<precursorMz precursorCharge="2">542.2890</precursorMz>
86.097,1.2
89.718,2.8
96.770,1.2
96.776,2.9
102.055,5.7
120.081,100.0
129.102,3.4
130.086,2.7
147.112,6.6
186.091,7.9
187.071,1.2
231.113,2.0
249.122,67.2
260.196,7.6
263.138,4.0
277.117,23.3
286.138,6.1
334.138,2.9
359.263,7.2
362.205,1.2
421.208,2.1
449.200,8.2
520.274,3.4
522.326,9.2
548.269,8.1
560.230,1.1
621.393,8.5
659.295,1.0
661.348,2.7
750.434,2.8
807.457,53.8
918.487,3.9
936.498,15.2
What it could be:
1) FEGEVYVLK - 99%
PTMs: none
Molecular formula: C52H78N10O15
Calculated mass: 1082.5648 Da
Share of listed intensity explained: 91%
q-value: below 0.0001
Fragment matches: 147.112 (y1); 260.196 (y2); 359.263 (y3); 522.326 (y4); 621.393 (y5); 750.434 (y6); 807.457 (y7); 936.498 (y8); 277.117 (b2); 334.138 (b3); 129.102 (y1-H2O); 130.086 (y1-NH3); 918.487 (y8-H2O); 249.122 (a2); 187.071 (int EG); 263.138 (int VY); 286.138 (int GEV); 362.205 (int VYV); 449.200 (int GEVY); 86.097 (immonium L/I); 102.055 (immonium E); 120.081 (immonium F)

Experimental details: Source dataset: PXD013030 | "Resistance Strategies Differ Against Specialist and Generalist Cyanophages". Experimental condition: organism: Synechococcus; treatment: cyanophage infection. The digest was prepared with trypsin. Peptides were fragmented with HCD and the spectra were recorded on Q Exactive.